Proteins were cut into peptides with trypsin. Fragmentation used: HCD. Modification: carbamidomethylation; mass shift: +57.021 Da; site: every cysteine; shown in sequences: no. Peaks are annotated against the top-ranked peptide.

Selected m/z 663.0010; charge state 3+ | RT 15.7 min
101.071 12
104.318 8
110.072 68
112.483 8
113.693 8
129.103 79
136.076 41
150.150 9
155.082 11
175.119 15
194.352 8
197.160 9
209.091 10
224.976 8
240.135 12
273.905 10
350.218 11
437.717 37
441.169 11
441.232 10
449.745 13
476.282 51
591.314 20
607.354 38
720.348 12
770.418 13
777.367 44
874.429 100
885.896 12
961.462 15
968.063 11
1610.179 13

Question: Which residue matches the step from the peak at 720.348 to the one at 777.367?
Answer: The step is 57.019; glycine (G) has residue mass 57.021 and matches it.

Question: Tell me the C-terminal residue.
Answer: Arginine [R].

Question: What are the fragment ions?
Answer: 874.429 = y8; 110.072 = immonium H; 476.282 = y4; 777.367 = y7; 136.076 = immonium Y; 607.354 = b5; 437.717 = y8++; 591.314 = y5; 175.119 = y1; 961.462 = y9; 770.418 = b6; 449.745 = b7++; 101.071 = immonium Q; 240.135 = b2-H2O; 720.348 = y6; 155.082 = int(PG); 350.218 = int(LVH); 441.232 = b7-NH3++

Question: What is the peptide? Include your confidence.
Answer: KELVHYQQSPGEDTSLR
Match probability: 0.99